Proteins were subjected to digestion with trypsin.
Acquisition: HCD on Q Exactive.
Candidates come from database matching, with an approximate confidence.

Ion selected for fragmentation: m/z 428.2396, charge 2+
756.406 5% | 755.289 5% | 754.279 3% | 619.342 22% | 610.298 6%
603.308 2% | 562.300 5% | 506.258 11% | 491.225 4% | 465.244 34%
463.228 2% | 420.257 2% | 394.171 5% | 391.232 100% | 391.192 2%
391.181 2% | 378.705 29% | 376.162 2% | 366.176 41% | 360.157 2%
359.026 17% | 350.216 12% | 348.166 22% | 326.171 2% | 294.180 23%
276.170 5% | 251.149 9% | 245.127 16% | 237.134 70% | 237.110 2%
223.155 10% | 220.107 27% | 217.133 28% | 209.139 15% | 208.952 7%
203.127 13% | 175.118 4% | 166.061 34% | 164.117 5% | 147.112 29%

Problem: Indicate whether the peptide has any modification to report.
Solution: No, none to report.

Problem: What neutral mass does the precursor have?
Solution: 854.465 Da, where the mass equals 2 times (m/z − 1.00728).

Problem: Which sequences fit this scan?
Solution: VHIDPFK 99%

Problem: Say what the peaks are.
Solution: {"147.112": "y1", "209.139": "a2", "217.133": "internal PF-CO", "223.155": "internal HI-CO", "237.134": "b2", "245.127": "internal PF", "251.149": "internal HI", "276.170": "y2-H2O", "294.180": "y2", "326.171": "internal IDP", "350.216": "b3", "360.157": "internal DPF", "366.176": "internal HID", "378.705": "y6++", "391.232": "y3", "463.228": "internal HIDP", "465.244": "b4", "506.258": "y4", "562.300": "b5", "619.342": "y5", "756.406": "y6"}

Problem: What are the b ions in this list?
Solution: b2, b3, b4 and b5.